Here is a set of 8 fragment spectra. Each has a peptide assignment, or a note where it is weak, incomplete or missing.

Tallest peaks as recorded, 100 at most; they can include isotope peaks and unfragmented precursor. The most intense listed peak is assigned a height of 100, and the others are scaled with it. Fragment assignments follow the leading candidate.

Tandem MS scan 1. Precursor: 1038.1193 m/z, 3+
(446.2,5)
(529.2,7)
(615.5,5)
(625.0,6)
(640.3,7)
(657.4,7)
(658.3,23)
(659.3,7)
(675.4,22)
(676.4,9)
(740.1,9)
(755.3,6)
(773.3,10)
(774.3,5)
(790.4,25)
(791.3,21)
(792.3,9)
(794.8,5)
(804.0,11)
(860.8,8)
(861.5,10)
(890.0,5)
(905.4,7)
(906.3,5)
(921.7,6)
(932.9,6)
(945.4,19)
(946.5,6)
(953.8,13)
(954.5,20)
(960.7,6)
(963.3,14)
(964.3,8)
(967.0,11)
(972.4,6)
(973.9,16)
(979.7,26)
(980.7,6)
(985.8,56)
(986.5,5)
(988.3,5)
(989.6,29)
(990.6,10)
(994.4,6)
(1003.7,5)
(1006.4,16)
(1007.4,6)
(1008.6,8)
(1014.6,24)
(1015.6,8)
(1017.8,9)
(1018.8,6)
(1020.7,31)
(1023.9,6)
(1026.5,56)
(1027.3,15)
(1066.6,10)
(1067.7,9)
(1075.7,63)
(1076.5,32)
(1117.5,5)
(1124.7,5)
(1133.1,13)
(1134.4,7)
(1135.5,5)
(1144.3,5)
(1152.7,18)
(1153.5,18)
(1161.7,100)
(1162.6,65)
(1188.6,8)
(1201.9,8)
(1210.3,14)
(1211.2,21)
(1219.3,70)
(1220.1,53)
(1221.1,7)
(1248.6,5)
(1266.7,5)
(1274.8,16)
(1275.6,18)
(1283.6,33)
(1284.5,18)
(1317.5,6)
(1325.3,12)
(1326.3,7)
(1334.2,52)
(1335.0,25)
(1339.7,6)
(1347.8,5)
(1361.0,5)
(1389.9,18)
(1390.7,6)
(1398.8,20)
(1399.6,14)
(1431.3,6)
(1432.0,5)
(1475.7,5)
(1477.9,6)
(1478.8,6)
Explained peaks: 446.2 (b5), 657.4 (y6-18), 658.3 (b7-18 or y6-17), 675.4 (y6), 740.1 (y13(2+)), 773.3 (b8-18 or y7-17), 790.4 (y7), 804.0 (y14(2+)), 905.4 (y8), 906.3 (y8 13C), 953.8 (y17(2+)), 963.3 (b10), 964.3 (b10 13C), 985.8 (y28(3+)), 989.6 (y18(2+) or b29(3+)), 1006.4 (y9), 1007.4 (y9 13C), 1014.6 (y29(3+)), 1066.6 (y20-18(2+)), 1075.7 (y20(2+)), 1133.1 (y21(2+)), 1134.4 (y10), 1161.7 (y22(2+)), 1219.3 (y23(2+)), 1248.6 (y11), 1274.8 (b25-18(2+) or y24-18(2+)), 1283.6 (y24(2+) or b25(2+)), 1325.3 (y25-18(2+)), 1334.2 (y25(2+)), 1347.8 (b26(2+)), 1398.8 (y26(2+)), 1477.9 (y28(2+)), 1478.8 (y13)
Likeliest peptide: ASGTETEN(deam)GDATAGENKTENKTDDQQGQSK
Probability: 99%
Chemical formula: C120H194N38O59
Precursor error: +0.4 ppm
Protein match: XK-related protein (CGI_10026220, K1QE53)
Organism: Magallana gigas
Observed mass: 3111.336 Da

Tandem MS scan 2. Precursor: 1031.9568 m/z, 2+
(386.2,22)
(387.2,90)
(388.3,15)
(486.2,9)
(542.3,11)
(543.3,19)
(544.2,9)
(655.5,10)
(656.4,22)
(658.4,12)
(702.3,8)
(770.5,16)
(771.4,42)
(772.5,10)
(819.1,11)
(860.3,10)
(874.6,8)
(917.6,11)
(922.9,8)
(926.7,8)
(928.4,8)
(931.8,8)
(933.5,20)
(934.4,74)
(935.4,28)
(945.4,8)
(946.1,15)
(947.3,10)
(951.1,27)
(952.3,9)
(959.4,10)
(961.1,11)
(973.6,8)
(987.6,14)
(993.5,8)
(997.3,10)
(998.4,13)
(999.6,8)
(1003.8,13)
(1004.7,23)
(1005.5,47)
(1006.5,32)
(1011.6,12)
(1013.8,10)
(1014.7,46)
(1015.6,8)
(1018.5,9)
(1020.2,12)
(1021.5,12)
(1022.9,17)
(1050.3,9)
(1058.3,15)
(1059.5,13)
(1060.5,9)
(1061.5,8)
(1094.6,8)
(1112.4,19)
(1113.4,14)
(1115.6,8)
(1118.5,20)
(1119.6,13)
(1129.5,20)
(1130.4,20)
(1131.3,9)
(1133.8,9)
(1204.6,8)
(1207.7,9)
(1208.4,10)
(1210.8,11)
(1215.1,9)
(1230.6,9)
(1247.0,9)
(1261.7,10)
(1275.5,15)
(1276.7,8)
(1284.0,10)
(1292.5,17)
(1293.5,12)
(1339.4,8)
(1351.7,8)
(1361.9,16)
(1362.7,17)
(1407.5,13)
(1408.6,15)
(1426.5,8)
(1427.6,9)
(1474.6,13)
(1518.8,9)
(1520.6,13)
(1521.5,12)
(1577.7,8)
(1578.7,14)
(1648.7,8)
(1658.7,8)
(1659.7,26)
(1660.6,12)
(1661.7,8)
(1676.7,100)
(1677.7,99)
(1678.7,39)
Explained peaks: 387.2 (y3), 388.3 (y3 13C), 486.2 (y4), 543.3 (y5), 544.2 (y5 13C), 656.4 (y6), 702.3 (b5), 771.4 (y7), 772.5 (y7 13C), 928.4 (b7-17), 934.4 (y8), 935.4 (y8 13C), 945.4 (b7), 1005.5 (y9), 1006.5 (y9 13C), 1022.9 (prec-18(2+)), 1112.4 (b9-17), 1113.4 (b9-17 13C), 1118.5 (y10), 1119.6 (y10 13C), 1129.5 (b9), 1230.6 (y11-17), 1275.5 (b10-17), 1292.5 (b10), 1293.5 (b10 13C), 1407.5 (b11), 1520.6 (b12), 1521.5 (b12 13C), 1577.7 (b13), 1648.7 (a14), 1658.7 (b14-18), 1659.7 (b14-17), 1660.6 (b14-17 13C), 1676.7 (b14), 1677.7 (b14 13C)
Likeliest peptide: YYDEMNELAYDLGVPN(deam)R
Probability: 95%
Chemical formula: C91H131N21O32S
Precursor error: +0.0 ppm
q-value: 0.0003
Observed mass: 2061.899 Da

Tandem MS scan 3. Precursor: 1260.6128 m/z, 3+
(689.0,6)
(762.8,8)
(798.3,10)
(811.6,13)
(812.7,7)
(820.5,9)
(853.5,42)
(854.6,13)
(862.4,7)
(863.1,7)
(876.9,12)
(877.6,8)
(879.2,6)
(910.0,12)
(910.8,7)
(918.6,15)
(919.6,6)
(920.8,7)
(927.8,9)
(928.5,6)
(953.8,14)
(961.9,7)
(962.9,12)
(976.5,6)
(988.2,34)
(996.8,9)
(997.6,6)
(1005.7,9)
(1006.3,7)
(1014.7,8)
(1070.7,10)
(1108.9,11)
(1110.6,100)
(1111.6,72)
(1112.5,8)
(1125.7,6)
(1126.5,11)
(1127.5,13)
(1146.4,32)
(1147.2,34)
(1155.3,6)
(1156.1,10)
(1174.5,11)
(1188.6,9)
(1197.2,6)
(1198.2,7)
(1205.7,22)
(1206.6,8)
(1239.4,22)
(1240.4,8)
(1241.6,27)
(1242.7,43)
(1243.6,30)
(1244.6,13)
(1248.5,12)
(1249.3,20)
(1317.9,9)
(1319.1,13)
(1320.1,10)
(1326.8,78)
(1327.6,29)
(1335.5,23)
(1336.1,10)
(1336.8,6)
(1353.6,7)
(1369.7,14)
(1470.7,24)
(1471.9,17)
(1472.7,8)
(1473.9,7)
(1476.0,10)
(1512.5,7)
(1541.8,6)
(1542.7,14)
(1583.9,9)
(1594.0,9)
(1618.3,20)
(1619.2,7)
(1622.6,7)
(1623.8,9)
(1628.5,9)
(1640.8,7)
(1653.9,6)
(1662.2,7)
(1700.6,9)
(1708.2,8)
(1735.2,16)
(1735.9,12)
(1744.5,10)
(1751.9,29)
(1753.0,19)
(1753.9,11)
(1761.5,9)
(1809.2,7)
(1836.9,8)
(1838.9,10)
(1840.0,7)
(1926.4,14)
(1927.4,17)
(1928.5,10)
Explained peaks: 876.9 (y17(2+)), 1070.7 (y21(2+)), 1108.9 (y31(3+)), 1110.6 (y11), 1111.6 (y11 13C), 1126.5 (b10-18), 1197.2 (b22-18(2+)), 1241.6 (y12), 1326.8 (b24-18(2+)), 1335.5 (b24(2+)), 1369.7 (y13), 1470.7 (y14), 1471.9 (y14 13C), 1512.5 (y29(2+)), 1594.0 (y30(2+)), 1640.8 (b14), 1751.9 (y17), 1753.0 (y17 13C), 1836.9 (b16-18), 1838.9 (y18), 1840.0 (y18 13C)
Likeliest peptide: Q(deam)MPVHYGSQDLHFVTISSPLATQMPQASGAAYAFK
Probability: 30%
Lower-ranked matches: QMPVHYGSQDLHFVTISSPLATQ(deam)MPQASGAAYAFK, probability 15%; QMPVHYGSQ(deam)DLHFVTISSPLATQMPQASGAAYAFK, probability 15%; QMPVHYGSQDLHFVTISSPLATQMPQASGAAYAFK isolated at M+1, probability 10%; other, probability 30%
Observed mass: 3778.817 Da

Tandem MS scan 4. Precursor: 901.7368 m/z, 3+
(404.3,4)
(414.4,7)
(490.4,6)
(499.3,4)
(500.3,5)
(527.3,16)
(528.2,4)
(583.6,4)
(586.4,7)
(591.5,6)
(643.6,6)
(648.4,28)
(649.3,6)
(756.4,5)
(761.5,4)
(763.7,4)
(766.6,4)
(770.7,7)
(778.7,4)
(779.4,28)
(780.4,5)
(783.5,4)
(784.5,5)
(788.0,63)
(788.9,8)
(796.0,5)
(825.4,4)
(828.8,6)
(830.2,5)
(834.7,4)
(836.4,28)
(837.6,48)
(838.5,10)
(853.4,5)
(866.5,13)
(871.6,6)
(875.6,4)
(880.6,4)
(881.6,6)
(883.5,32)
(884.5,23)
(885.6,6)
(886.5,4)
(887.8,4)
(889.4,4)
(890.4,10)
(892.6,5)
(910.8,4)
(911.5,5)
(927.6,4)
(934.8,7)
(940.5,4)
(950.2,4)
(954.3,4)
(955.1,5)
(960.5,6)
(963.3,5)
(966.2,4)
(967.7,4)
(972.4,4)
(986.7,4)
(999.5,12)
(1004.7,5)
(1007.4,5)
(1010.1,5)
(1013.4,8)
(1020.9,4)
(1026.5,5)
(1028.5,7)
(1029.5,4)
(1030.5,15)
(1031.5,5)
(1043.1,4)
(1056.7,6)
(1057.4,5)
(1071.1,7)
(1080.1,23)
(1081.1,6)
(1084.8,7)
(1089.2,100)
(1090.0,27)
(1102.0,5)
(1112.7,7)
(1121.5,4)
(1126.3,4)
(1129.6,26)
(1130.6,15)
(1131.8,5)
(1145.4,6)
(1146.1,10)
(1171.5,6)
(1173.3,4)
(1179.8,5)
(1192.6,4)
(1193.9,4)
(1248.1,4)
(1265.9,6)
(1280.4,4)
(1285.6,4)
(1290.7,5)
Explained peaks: 490.4 (y4), 527.3 (b4), 528.2 (b4 13C), 648.4 (y6), 649.3 (y6 13C), 779.4 (y7), 780.4 (y7 13C), 788.0 (y14(2+)), 836.4 (y8), 837.6 (y15(2+)), 866.5 (b7-17), 883.5 (b7), 960.5 (y17(2+)), 999.5 (y9), 1030.5 (b8), 1031.5 (b8 13C), 1080.1 (y19-18(2+)), 1089.2 (y19(2+)), 1129.6 (b9), 1130.6 (b9 13C), 1171.5 (y11), 1285.6 (y12)
Likeliest peptide: LWNLPC(cam)VFVC(cam)ENN(deam)GYGMGTSVER
Probability: 90%
Chemical formula: C117H175N31O37S3
Precursor error: -1.5 ppm
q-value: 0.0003
Observed mass: 2702.189 Da

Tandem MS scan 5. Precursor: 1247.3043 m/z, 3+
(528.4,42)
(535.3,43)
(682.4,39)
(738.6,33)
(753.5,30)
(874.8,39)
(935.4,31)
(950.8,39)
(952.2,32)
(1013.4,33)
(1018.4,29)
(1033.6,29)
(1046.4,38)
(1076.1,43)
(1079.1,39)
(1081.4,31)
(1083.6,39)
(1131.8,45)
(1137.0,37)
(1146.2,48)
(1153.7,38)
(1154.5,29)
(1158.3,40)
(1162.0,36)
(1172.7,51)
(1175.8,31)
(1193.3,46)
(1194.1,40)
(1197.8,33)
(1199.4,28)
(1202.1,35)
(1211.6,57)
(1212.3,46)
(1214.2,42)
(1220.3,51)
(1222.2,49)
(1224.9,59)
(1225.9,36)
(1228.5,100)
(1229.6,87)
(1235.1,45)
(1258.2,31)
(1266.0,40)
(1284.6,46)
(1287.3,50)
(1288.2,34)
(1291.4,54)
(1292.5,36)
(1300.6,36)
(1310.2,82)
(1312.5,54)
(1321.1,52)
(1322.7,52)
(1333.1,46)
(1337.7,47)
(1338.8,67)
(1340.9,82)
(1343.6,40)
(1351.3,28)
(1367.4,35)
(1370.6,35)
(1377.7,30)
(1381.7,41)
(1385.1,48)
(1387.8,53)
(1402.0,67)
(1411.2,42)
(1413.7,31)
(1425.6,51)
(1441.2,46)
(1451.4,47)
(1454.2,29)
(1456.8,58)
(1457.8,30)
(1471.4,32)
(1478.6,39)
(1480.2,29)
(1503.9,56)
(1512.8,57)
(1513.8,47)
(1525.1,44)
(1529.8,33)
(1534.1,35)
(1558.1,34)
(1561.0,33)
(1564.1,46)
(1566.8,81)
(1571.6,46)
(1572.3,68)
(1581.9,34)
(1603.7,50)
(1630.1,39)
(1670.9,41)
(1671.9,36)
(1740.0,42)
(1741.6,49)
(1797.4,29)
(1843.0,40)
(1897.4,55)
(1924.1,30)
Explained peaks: 535.3 (y5), 682.4 (y6), 753.5 (y7), 1079.1 (b20(2+)), 1153.7 (y11), 1154.5 (y11 13C), 1300.6 (y12), 1322.7 (b25(2+)), 1413.7 (y13), 1512.8 (y14), 1513.8 (y14 13C), 1529.8 (b29(2+)), 1534.1 (y29(2+)), 1603.7 (b30(2+)), 1797.4 (y34(2+))
Likeliest peptide: M(ox)N(deam)LVQAINNTLDLTLATDPTAVLFGEDVAFGGVFR
Probability: 20%
Lower-ranked matches: M(ox)NLVQAIN(deam)NTLDLTLATDPTAVLFGEDVAFGGVFR, probability 20%; M(ox)NLVQAINN(deam)TLDLTLATDPTAVLFGEDVAFGGVFR, probability 15%; M(ox)NLVQAINNTLDLTLATDPTAVLFGEDVAFGGVFR isolated at M+1, probability 10%; other, probability 35%
Observed mass: 3738.891 Da

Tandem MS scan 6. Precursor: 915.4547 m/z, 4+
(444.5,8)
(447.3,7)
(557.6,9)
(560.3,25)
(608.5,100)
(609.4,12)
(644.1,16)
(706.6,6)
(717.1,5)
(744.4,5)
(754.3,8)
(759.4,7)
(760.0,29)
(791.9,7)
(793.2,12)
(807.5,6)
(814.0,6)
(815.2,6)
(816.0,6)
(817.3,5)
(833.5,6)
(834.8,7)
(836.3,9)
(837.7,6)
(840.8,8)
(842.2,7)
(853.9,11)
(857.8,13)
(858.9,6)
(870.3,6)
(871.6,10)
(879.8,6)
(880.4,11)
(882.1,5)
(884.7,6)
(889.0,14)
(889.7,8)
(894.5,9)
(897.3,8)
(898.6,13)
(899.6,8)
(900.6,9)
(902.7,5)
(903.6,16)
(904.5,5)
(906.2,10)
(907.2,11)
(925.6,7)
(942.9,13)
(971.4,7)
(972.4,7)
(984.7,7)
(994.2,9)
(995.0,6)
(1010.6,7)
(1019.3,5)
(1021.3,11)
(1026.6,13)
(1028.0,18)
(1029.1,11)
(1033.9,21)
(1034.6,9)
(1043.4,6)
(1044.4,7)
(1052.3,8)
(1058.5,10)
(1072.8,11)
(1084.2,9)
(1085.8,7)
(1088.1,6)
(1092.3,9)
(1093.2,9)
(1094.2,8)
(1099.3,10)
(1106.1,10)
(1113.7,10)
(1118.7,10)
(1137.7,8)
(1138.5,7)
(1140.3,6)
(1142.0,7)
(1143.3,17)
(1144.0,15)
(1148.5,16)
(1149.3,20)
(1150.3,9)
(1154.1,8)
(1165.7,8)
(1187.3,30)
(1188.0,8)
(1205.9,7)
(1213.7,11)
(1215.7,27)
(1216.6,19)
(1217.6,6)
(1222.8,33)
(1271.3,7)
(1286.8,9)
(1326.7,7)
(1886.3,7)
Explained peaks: 444.5 (y4), 447.3 (b4), 560.3 (b5), 608.5 (y11(2+)), 644.1 (y12(2+)), 706.6 (y6), 744.4 (b7), 1084.2 (y21-18(2+)), 1093.2 (y21(2+)), 1118.7 (y10), 1137.7 (b21(2+)), 1187.3 (b22(2+)), 1213.7 (y23(2+) or b23-18(2+)), 1215.7 (y11), 1216.6 (y11 13C), 1222.8 (b23(2+)), 1286.8 (y12)
Likeliest peptide: LFDAIPSPYDNQIQAENANN(deam)GVAPPDLSYVVLGR
Probability: 35%
Lower-ranked matches: LFDAIPSPYDNQIQAEN(deam)ANNGVAPPDLSYVVLGR, probability 20%; LFDAIPSPYDN(deam)QIQAENANNGVAPPDLSYVVLGR, probability 15%; LFDAIPSPYDNQIQ(deam)AENANNGVAPPDLSYVVLGR, probability 10%; other, probability 20%
Observed mass: 3657.790 Da

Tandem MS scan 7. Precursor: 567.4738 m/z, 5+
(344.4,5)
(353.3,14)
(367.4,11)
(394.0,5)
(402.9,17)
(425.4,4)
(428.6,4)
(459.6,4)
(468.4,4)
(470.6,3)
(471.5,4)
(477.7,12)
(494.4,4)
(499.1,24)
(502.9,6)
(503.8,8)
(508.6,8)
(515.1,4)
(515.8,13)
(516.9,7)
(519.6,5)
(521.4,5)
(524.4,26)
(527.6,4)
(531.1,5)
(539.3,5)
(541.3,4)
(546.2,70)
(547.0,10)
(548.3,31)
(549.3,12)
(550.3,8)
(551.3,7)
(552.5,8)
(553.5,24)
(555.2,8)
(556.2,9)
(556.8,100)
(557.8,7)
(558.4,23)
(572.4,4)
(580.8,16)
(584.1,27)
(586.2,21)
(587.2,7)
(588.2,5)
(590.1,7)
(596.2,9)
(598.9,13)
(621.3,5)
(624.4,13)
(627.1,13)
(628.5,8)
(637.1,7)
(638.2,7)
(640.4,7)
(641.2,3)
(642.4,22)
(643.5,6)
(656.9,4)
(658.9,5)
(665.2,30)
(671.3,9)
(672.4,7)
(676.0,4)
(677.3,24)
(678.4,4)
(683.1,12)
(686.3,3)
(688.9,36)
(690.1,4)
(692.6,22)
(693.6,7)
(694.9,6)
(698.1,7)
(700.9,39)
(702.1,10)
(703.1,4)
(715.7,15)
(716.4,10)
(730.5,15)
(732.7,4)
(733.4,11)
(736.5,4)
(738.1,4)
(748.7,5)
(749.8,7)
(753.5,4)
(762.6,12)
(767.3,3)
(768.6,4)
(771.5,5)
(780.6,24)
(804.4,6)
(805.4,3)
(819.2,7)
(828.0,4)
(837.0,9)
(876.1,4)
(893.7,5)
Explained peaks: 367.4 (b6(2+)), 402.9 (b7(2+)), 524.4 (b9(2+)), 548.3 (y9(2+)), 552.5 (y4), 580.8 (b10(2+)), 586.2 (b5), 587.2 (b5 13C), 596.2 (y15(3+)), 598.9 (y10(2+)), 642.4 (y11(2+)), 677.3 (y17(3+)), 700.9 (y18(3+)), 733.4 (b6), 780.6 (y13(2+)), 804.4 (b7), 805.4 (b7 13C), 837.0 (y14(2+))
Likeliest peptide: KIDNDFANELIEFSTGYEHGEYIK isolated at M+1
Probability: 99%
Chemical formula: C128H186N30O43
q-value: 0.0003
Observed mass: 2832.333 Da (M+1 peak)

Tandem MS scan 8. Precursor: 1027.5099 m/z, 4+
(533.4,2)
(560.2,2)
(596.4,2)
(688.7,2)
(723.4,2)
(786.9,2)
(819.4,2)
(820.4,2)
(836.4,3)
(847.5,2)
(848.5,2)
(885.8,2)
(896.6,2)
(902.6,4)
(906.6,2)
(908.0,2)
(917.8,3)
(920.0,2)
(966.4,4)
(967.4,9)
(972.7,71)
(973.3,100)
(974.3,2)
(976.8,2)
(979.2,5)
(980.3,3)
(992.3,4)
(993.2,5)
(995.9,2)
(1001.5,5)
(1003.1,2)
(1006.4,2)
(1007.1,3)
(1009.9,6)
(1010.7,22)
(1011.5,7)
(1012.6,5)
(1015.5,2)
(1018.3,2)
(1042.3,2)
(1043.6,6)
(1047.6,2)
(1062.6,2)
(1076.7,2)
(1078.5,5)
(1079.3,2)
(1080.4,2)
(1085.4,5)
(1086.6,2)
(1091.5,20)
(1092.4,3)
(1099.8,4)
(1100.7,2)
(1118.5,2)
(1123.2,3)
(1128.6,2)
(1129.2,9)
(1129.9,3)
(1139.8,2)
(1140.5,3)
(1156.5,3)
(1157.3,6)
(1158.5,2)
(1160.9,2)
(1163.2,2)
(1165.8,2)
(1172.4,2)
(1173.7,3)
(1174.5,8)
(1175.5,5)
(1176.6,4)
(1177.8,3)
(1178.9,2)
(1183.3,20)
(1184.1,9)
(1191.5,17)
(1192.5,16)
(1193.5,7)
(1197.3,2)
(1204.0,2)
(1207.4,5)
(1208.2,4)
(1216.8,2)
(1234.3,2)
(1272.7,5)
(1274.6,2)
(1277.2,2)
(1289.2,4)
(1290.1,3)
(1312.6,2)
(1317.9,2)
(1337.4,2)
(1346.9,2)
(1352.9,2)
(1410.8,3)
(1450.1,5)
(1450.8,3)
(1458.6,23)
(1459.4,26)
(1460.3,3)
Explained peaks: 560.2 (b6), 836.4 (b8), 972.7 (y26(3+)), 1078.5 (b10), 1079.3 (b10 13C), 1099.8 (y19(2+)), 1174.5 (b11-17), 1175.5 (b11-17 13C), 1183.3 (y31(3+)), 1191.5 (b11), 1458.6 (y26(2+))
Likeliest peptide: SGNSDVYINQIPGGQYTNLQFQAFSLGLADQFEEVKK isolated at M+1
Probability: 55%
Lower-ranked matches: SGNSDVYINQIPGGQYTNLQ(deam)FQAFSLGLADQFEEVKK, probability 15%; SGNSDVYINQIPGGQYTNLQFQ(deam)AFSLGLADQFEEVKK, probability 10%; other, probability 20%
Observed mass: 4106.010 Da (M+1 peak)

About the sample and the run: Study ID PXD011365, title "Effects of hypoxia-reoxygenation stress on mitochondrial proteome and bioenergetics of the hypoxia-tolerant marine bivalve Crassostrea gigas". Source species: Magallana gigas. The digestion used trypsin. The fragment scans are low resolution (about ±0.5 m/z).